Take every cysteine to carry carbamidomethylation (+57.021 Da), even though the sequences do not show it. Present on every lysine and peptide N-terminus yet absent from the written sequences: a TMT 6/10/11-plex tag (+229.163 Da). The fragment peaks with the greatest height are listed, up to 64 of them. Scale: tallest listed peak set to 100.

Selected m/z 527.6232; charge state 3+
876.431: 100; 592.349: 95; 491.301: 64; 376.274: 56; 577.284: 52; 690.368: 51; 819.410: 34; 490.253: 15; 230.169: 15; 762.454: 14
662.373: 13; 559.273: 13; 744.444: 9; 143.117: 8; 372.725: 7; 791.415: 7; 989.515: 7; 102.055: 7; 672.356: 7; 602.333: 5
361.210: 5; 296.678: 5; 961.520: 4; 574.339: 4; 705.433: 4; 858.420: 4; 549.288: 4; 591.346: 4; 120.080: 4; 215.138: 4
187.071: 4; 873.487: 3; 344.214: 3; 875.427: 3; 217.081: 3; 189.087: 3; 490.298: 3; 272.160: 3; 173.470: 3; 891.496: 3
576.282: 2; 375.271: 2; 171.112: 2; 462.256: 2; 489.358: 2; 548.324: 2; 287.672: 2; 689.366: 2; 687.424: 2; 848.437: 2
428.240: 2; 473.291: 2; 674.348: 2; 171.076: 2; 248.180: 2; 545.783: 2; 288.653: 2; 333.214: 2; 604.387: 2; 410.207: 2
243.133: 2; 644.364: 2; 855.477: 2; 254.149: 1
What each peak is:
* 102.055 = Imm-E
* 143.117 = int GL-CO
* 171.112 = int GL
* 187.071 = int EG
* 189.087 = int ES-CO
* 215.138 = int LT
* 217.081 = int ES
* 230.169 = whole tag
* 243.133 = int LE
* 254.149 = int GLT-H2O
* 272.160 = int GLT
* 287.672 = y3-H2O++
* 296.678 = y3++
* 333.214 = a1
* 344.214 = y4-H2O++
* 361.210 = b1
* 372.725 = y5-H2O++
* 376.274 = y1
* 462.256 = a2
* 473.291 = y2-H2O
* 490.253 = b2
* 491.301 = y2
* 549.288 = a3
* 559.273 = b3-H2O
* 574.339 = y3-H2O
* 577.284 = b3
* 592.349 = y3
* 662.373 = a4
* 672.356 = b4-H2O
* 687.424 = y4-H2O
* 690.368 = b4
* 705.433 = y4
* 744.444 = y5-H2O
* 762.454 = y5
* 791.415 = a5
* 819.410 = b5
* 848.437 = a6
* 858.420 = b6-H2O
* 873.487 = y6-H2O
* 876.431 = b6
* 891.496 = y6
* 961.520 = a7
* 989.515 = b7
Matches:
* MESLEGLTDK (firm, 99%)
Modifications: only the fixed ones; Mass error: -3.5 ppm; Share of listed intensity explained: 93%; Bonds covered: 9 of 9; Source protein: NADH dehydrogenase-like protein (CTHT_0014320, G0S1P3); Location: 72-81; Taxon: Chaetomium thermophilum; Observed mass: 1579.848 Da; Stretches of unproven order: none

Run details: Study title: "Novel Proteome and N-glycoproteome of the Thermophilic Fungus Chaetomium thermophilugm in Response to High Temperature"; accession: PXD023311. Species: Thermochaetoides thermophila. Experimental condition: strain: CGMCC 3.17990; material: mycelium; medium: CCM medium; time: 3 days growth; temperature: 30, 50 and 55 °C mixed in one TMT set; fraction: 12. Cleaved with trypsin. Spectra from Q Exactive Plus, fragmentation method HCD.